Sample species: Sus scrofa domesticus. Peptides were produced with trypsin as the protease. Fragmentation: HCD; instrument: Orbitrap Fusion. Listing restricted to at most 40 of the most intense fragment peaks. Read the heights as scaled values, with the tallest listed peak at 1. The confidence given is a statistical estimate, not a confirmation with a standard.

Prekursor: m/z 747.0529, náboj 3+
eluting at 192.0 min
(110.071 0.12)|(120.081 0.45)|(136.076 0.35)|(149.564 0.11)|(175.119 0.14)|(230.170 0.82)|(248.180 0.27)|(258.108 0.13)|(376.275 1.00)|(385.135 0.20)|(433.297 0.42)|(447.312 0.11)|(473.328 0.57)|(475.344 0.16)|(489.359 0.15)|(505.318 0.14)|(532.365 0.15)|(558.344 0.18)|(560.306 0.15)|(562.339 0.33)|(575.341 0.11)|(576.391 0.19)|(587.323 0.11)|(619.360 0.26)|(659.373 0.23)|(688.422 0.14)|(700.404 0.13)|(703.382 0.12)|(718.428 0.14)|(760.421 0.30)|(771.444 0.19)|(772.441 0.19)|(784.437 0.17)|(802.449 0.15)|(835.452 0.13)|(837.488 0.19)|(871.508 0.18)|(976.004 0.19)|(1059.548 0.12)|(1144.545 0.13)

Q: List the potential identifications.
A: (+229.16)-C(+57.02)GIVTPGDDFLC(+57.02)LEGK(+229.16)
ID confidence: secure, 99%

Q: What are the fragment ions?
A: 120.081 (Imm-F), 230.170 (cleaved tag), 376.275 (y1+), 385.135 (PGDD internal), 433.297 (y2+), 560.306 (b3+), 562.339 (y3+), 659.373 (b4+), 760.421 (b5+), 835.452 (y5+), 1144.545 (b9+)

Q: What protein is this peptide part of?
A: Calcium-transporting ATPase (ATP2B4, A0A8D1J944), residues 710 to 725 (other genes whose proteins hold it: 6).